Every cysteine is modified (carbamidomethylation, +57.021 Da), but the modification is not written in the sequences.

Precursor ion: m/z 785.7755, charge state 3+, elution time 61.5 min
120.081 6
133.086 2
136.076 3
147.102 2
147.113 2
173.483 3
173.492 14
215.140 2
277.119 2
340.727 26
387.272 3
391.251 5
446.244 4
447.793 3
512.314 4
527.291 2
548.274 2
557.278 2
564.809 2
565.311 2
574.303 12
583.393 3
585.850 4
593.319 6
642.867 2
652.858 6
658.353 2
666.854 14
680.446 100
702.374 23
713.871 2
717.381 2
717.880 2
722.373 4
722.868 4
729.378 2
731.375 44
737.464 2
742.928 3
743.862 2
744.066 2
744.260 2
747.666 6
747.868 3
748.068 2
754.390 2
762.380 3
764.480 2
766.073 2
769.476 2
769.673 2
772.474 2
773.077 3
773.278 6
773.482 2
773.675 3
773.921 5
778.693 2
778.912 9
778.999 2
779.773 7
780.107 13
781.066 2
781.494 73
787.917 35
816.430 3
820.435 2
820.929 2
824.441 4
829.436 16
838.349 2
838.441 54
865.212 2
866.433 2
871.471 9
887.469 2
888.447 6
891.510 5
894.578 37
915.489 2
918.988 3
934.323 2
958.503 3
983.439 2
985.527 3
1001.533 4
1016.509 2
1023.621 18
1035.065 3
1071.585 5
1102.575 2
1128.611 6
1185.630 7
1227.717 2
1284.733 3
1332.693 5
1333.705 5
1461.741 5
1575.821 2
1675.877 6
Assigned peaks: 387.272 [y3 +VLR], 583.393 [y5 +PV], 680.446 [y6 +P], 340.727 [y6^2], 781.494 [y7 +T], 391.251 [y7^2], 894.578 [y8 +I], 447.793 [y8^2], 1023.621 [y9 +E], 512.314 [y9^2], 585.850 [y10^2 +F], 1227.717 [y11 +G], 1284.733 [y12 +G], 642.867 [y12^2], 742.928 [y14^2 +SL], 891.510 [y17^2 +PTV], 446.244 [b4], 574.303 [b5 +Q], 871.471 [b8 +PTV], 958.503 [b9 +S], 1071.585 [b10 +L], 1128.611 [b11 +G], 564.809 [b11^2], 1185.630 [b12 +G], 593.319 [b12^2], 1332.693 [b13 +F], 666.854 [b13^2], 1461.741 [b14 +E], 731.375 [b14^2], 787.917 [b15^2 +I], 1675.877 [b16 +T], 838.441 [b16^2], 557.278 [b5-NH3], 754.390 [b7-H2O], 527.291 [b10-H2O^2], 722.373 [b14-H2O^2], 722.868 [b14-NH3^2], 778.912 [b15-H2O^2], 829.436 [b16-H2O^2], 779.773 [prec-H2O^3], 780.107 [prec-NH3^3], 215.140 [int(IT)], 277.119 [int(FE)], 120.081 [imm(F)], 565.311 [b11^2+i], 1333.705 [b13+i]
Sequences that fit:
1. KMSVQPTVSLGGFEITPPVVLR: firm, 99%
Calculated monoisotopic mass: 2354.3032 Da
Precursor mass error: +0.6 ppm
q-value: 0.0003
Protein match: Nucleophosmin (NPM1, P06748)
Residues: 80-101
Organism: Homo sapiens
Measured neutral mass: 2354.305 Da
Residues whose order the peaks leave open: K1-V4, P6-V8, P18-V19, V20-R22

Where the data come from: The analysed material came from Homo sapiens. Experimental condition: strain: SH-SY5Y; material: conditioned culture medium (secretome); genotype: wild type; medium: serum-free RPMI. Peptides were generated by digestion with trypsin. Note that the data were acquired on Orbitrap Fusion with HCD fragmentation.